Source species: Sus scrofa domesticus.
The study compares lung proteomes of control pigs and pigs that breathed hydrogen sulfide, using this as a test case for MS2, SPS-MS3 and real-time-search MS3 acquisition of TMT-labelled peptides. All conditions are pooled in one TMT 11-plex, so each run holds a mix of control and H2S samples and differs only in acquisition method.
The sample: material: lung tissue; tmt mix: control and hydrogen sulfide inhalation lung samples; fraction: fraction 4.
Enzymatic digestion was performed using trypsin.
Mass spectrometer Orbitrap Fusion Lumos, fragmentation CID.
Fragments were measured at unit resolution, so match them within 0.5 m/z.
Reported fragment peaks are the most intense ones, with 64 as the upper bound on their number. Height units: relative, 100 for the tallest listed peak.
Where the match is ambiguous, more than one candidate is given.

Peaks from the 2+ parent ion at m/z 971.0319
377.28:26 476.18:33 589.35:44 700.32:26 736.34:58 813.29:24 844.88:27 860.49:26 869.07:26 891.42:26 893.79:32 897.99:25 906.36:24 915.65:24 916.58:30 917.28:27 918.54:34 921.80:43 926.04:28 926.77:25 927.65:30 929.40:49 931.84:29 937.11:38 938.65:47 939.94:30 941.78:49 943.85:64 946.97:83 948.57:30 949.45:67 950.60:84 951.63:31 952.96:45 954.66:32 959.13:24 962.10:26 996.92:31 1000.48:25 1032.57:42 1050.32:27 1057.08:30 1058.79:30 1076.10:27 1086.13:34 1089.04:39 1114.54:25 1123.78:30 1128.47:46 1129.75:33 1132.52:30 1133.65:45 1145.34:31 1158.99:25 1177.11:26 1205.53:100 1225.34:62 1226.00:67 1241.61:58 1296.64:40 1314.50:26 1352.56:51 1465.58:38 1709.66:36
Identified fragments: 1205.53: y8, 1352.56: y9 +F, 1465.58: y10 +I, 377.28: b1 +(tmt)-F, 476.18: b2 +V, 589.35: b3 +I, 736.34: b4 +F, 962.10: precursor-18^2+
Match: (tmt)-FVIFPNEVETC(cam)K(tmt), 90%
Mods: a TMT 6/10/11-plex tag on the N-terminus, carbamidomethylation on C11 and a TMT 6/10/11-plex tag on K12
Mass error: +0.5 ppm
Explained intensity: 16%
Measured neutral mass: 1940.049 Da
Order taken from the database: P5-K12